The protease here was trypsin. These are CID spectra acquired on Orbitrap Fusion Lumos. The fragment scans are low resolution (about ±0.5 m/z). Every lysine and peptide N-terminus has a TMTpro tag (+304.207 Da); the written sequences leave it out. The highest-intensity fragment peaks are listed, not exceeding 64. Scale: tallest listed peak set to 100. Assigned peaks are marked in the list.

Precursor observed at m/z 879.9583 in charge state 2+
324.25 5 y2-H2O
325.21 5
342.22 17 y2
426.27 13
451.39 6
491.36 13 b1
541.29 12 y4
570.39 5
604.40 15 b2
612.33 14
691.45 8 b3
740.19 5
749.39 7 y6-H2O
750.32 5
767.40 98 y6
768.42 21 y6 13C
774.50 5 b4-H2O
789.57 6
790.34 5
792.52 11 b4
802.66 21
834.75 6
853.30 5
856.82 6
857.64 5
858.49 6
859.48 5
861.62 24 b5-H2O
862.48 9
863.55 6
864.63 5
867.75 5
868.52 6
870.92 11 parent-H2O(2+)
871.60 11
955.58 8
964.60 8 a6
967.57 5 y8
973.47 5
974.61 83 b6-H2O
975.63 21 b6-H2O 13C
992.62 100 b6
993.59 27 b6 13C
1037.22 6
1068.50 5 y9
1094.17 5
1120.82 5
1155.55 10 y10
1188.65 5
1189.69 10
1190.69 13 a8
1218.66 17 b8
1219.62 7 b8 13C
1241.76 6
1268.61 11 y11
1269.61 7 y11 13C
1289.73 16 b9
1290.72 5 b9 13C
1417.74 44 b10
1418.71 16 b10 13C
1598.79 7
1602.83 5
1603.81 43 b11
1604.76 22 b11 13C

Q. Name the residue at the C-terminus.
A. Histidine, symbol H.

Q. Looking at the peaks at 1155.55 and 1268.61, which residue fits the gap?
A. The gap amounts to 113.06; the matching residue is leucine or isoleucine (L/I) at residue mass 113.08.

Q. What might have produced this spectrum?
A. WLSTSIPEAQWH
Estimated confidence: firm

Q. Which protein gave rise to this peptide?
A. Fatty acid synthase (FASN, P49327), residues 712 to 723.

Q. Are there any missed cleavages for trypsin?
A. Zero.

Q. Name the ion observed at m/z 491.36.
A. That peak, m/z 491.36, is b1: the first residue (W), charge 1+.

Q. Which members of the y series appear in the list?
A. y2, y4, y6, y8, y9, y10 and y11.